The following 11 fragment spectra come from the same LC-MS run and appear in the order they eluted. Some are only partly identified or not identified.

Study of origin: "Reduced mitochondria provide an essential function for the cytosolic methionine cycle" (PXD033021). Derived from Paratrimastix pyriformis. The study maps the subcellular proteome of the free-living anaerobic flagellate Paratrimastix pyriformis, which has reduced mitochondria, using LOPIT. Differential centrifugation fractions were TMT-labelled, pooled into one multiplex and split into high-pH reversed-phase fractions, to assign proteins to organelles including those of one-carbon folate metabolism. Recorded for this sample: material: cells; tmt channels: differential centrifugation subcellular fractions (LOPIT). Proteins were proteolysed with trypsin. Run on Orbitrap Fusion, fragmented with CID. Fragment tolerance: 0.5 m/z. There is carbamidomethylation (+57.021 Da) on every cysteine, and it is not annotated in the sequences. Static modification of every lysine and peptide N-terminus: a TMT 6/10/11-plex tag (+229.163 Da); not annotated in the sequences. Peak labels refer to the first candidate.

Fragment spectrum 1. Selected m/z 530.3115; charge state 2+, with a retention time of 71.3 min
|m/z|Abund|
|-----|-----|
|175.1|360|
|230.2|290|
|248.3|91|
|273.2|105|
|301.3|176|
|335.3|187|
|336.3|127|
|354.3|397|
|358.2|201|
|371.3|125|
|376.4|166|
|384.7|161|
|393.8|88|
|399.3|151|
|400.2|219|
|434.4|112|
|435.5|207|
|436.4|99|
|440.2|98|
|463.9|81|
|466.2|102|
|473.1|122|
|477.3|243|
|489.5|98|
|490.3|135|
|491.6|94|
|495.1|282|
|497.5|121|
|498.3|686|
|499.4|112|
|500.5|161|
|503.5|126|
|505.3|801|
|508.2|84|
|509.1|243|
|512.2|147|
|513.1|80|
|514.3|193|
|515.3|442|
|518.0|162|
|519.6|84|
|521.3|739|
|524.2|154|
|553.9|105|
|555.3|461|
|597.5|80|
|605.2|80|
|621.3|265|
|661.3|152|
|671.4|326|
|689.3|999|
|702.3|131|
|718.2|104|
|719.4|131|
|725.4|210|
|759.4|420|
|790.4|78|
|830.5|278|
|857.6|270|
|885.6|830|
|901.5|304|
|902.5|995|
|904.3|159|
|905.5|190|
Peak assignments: 175.1 is y1 | 371.3 is y3 | 555.3 is y5 | 702.3 is y6 | 759.4 is y7 | 301.3 is b1 | 358.2 is b2 | 505.3 is b3 | 689.3 is b5 | 885.6 is b7 | 671.4 is b5-H2O | 273.2 is a1 | 477.3 is a3 | 521.3 is p-H2O++
First choice: AGFPSPVR
Estimated probability: 75%

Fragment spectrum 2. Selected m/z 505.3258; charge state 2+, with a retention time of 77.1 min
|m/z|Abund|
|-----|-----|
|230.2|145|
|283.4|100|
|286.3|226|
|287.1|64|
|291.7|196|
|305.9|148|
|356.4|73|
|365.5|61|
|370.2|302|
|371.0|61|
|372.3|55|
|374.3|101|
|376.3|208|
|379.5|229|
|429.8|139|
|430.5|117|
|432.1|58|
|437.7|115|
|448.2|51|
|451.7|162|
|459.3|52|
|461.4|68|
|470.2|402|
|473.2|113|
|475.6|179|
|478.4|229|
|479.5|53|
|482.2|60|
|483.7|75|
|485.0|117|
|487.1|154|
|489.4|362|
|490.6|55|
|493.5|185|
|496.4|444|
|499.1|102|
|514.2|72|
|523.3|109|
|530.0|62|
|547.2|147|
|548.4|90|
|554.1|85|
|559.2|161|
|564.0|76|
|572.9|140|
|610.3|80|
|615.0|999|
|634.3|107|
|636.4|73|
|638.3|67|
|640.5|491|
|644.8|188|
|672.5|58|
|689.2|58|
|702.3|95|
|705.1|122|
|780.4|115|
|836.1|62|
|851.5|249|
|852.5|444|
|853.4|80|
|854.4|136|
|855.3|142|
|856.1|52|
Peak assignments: -
First choice: not identified

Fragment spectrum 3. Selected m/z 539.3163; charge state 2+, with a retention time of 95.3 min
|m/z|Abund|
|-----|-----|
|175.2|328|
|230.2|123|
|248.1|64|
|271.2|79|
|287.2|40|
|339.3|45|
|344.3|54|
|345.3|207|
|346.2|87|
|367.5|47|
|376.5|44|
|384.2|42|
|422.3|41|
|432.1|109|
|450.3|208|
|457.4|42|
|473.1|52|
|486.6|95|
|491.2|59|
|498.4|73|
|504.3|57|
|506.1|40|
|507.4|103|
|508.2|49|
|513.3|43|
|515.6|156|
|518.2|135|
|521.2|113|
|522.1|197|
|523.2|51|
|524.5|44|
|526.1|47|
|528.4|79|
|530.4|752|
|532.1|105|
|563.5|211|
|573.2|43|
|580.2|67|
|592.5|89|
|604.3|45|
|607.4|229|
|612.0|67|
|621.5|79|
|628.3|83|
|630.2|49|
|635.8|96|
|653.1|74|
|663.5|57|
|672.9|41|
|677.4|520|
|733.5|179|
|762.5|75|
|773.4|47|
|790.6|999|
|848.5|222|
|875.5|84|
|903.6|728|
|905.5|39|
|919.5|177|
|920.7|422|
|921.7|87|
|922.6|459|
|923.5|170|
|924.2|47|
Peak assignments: 175.2 is y1 | 287.2 is b1 | 790.6 is b5 | 903.6 is b6 | 271.2 is y2-NH3 | 513.3 is b3-NH3 | 762.5 is a5 | 677.4 is y5 or b4
First choice: GNEFLLR
Estimated probability: 70%

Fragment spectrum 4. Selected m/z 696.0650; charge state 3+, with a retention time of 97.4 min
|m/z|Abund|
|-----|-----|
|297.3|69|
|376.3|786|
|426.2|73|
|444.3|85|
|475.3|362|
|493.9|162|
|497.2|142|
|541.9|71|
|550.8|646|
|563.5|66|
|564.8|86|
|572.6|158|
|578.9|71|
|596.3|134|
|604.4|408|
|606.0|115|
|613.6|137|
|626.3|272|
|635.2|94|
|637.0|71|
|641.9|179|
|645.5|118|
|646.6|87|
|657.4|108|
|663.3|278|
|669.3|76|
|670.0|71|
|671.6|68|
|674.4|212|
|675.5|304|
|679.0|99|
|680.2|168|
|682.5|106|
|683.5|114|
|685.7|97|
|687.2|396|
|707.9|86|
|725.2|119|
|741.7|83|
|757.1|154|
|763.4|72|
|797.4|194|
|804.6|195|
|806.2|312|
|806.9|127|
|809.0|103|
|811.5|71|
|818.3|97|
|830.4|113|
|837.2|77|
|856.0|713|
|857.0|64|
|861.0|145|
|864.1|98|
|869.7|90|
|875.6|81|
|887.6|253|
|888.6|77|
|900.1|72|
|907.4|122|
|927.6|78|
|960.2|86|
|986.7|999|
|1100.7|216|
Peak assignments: 376.3 is y1 | 475.3 is y2 | 604.4 is y3 | 675.5 is y4 | 804.6 is y5 | 875.6 is y6 | 1100.7 is y9 | 550.8 is y9++ | 887.6 is b7 | 986.7 is b8 | 641.9 is b12++ | 806.2 is b15++ | 856.0 is b16++ | 541.9 is y9-H2O++ | 888.6 is b7 isotope
First choice: VVGTTAEVPGAAEAEVK
Estimated probability: 99%
Bonds covered: 8 of 16
Protein: UNC93-like protein MFSD11 (PAPYR_10924, A0ABQ8U9V6)

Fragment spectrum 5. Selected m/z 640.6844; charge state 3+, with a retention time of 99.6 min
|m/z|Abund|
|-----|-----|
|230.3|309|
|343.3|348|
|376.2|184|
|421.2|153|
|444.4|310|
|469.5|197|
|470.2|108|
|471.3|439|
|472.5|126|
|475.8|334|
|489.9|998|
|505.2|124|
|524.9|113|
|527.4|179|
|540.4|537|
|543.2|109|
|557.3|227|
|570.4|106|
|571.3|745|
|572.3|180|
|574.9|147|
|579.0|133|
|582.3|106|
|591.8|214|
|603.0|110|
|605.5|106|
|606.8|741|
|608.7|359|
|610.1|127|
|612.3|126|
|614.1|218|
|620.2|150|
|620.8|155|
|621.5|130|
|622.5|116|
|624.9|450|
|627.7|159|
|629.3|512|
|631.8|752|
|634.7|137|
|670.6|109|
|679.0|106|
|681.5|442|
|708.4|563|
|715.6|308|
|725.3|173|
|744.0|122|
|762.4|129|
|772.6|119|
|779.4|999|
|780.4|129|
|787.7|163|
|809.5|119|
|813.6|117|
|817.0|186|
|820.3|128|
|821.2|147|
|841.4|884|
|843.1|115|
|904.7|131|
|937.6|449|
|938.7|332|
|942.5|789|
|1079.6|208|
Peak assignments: 621.5 is y5 | 708.4 is y6 | 779.4 is y7 | 942.5 is y8 | 1079.6 is y9 | 540.4 is y9++ | 620.2 is y10++ | 725.3 is y12++ | 471.3 is b3 | 681.5 is b5 | 841.4 is b6 | 489.9 is b7++ | 571.3 is b8++ | 606.8 is b9++ | 679.0 is b11++ | 817.0 is b13++ | 762.4 is y7-NH3 | 634.7 is p-H2O+++ | 472.5 is b3 isotope | 780.4 is y7 isotope
First choice: GAIPLCHYASGYILR
Estimated probability: 99%
Bonds covered: 9 of 14
Protein: 4-hydroxyphenylacetate decarboxylase-activating enzyme fusion protein (PAPYR_2001, A0ABQ8UUK9)

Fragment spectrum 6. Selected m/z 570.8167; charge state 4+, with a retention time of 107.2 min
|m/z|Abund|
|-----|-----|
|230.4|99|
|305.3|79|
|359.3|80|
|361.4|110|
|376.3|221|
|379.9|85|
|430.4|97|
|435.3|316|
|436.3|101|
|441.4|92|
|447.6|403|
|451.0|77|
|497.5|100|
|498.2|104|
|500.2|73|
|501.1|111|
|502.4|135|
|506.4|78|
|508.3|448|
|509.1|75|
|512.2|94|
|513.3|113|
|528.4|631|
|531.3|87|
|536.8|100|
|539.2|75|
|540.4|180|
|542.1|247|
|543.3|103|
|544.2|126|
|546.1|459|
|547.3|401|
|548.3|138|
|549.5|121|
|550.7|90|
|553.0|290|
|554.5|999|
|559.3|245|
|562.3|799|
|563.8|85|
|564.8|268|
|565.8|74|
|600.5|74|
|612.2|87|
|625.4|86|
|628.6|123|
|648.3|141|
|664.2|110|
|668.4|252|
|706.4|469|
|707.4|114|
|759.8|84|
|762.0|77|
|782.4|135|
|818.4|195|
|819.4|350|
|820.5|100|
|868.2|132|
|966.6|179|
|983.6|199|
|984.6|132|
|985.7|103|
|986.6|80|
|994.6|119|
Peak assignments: -
First choice: no peptide assigned

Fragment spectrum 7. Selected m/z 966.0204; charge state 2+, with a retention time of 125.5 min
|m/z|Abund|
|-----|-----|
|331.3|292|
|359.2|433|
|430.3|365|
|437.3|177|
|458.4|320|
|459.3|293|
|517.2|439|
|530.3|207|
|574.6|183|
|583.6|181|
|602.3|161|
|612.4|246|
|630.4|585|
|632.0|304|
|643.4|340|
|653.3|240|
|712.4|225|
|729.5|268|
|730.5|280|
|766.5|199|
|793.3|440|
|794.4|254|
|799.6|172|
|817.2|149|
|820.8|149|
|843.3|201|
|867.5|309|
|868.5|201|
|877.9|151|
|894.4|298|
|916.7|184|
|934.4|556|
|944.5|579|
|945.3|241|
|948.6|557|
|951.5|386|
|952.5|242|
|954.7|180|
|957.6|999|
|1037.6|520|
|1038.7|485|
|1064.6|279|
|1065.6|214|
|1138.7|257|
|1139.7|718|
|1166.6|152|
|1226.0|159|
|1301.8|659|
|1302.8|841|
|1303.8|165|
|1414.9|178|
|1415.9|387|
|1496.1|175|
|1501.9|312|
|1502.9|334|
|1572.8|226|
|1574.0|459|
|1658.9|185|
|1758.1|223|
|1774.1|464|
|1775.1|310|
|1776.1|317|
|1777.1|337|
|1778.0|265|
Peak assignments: 729.5 is y6 | 437.3 is y8++ | 1301.8 is y10 | 1501.9 is y12 | 1572.8 is y13 | 359.2 is b1 | 430.3 is b2 | 630.4 is b4 | 712.4 is y6-NH3 | 612.4 is b4-H2O | 602.3 is a4 | 331.3 is y2 or a1 | 1502.9 is y12 isotope
First choice: EAAEAKGSDDAPRR
Estimated probability: 30%

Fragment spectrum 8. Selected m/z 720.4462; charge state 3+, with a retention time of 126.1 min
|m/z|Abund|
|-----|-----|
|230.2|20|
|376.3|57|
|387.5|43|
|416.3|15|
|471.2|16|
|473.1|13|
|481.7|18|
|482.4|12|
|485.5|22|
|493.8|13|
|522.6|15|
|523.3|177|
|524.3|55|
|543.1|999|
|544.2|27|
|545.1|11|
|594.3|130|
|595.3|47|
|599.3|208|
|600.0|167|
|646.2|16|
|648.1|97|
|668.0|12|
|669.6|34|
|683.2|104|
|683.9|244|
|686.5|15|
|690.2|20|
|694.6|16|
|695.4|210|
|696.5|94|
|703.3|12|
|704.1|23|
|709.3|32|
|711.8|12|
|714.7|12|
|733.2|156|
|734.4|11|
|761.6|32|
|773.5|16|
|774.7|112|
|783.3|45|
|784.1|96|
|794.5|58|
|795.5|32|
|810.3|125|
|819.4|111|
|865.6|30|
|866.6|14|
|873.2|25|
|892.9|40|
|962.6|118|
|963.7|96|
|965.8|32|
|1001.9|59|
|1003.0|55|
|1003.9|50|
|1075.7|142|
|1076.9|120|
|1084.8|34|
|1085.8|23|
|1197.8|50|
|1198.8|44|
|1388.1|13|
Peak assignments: -
First choice: no reliable match

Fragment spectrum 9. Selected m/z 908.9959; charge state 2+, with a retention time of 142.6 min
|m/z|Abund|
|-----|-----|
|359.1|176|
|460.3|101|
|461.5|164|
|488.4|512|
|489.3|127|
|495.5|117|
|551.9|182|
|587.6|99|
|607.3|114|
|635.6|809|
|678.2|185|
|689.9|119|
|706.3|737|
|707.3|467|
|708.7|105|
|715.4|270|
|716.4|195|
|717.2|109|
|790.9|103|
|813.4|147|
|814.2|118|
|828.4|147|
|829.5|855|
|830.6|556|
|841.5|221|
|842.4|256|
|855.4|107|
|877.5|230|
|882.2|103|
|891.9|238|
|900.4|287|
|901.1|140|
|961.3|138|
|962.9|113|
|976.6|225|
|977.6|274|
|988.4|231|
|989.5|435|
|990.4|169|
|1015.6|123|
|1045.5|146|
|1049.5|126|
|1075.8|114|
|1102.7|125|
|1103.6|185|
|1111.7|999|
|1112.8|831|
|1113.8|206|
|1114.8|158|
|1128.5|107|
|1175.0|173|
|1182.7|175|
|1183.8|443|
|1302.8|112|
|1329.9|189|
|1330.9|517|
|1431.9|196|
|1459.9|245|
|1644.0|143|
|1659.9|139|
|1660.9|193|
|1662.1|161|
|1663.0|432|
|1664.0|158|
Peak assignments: 715.4 is y6 | 828.4 is y7 | 1111.7 is y9 | 1182.7 is y10 | 1329.9 is y11 | 359.1 is b1 | 488.4 is b2 | 635.6 is b3 | 706.3 is b4 | 989.5 is b6 | 1102.7 is b7 | 460.3 is a2 | 607.3 is a3 | 900.4 is p-H2O++ | 489.3 is b2 isotope | 990.4 is b6 isotope | 1112.8 is y9 isotope
First choice: EEFAPWLAQEVLR
Estimated probability: 60%

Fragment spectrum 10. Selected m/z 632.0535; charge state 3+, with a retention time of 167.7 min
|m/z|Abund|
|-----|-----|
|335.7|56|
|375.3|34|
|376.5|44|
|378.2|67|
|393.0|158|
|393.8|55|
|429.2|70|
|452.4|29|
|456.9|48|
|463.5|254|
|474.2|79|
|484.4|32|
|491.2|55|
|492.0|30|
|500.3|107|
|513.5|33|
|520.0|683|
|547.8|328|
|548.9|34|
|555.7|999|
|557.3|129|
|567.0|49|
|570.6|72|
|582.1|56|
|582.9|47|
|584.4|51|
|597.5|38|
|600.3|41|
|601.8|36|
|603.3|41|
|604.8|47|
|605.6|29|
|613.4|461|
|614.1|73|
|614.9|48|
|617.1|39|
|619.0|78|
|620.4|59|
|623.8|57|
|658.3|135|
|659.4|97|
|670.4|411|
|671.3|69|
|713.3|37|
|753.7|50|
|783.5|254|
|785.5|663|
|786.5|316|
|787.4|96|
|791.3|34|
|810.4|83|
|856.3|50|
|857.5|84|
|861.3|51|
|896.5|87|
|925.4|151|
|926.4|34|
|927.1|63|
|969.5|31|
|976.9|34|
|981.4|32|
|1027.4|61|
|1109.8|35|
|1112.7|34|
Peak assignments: 785.5 is y7 | 969.5 is y9 | 619.0 is y12++ | 658.3 is b4 | 925.4 is b7 | 463.5 is b7++ | 520.0 is b8++ | 555.7 is b9++ | 810.4 is b14++ | 786.5 is y7 isotope | 926.4 is b7 isotope
First choice: AMLLPIGLAPADLLTR
Estimated probability: 85%
Bonds covered: 5 of 15
Protein: Chromatin-remodeling complex ATPase chain isw-1 (PAPYR_1889, A0ABQ8UTA1)

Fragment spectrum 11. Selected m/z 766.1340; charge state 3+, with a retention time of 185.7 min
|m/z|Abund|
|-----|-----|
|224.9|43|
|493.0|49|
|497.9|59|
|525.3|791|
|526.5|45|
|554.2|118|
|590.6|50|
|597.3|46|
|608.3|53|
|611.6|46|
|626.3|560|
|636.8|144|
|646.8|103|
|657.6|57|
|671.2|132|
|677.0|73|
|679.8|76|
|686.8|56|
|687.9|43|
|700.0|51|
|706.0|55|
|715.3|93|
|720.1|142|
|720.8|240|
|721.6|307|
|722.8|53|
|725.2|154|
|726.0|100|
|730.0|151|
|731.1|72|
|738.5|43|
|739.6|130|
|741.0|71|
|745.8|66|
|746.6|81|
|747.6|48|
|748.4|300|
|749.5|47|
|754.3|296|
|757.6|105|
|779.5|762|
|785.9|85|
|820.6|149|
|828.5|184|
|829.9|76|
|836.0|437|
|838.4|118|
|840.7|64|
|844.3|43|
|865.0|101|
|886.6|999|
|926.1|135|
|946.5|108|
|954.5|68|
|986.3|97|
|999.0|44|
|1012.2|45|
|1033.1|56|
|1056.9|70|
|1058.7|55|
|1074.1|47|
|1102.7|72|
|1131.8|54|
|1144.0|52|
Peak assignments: 525.3 is y5 | 626.3 is y6 | 739.6 is y7 | 838.4 is y8 | 715.3 is b5 | 828.5 is b6 | 636.8 is b10++ | 730.0 is b12++ | 779.5 is b13++ | 836.0 is b14++ | 886.6 is b15++ | 1012.2 is b18++ | 608.3 is y6-H2O | 820.6 is y8-H2O | 526.5 is y5 isotope
First choice: LSATLLPSLFSVVLTPGPVR
Estimated probability: 90%
Bonds covered: 8 of 19
Protein: PKD/REJ-like domain-containing protein (PAPYR_10479, A0ABQ8U5X0)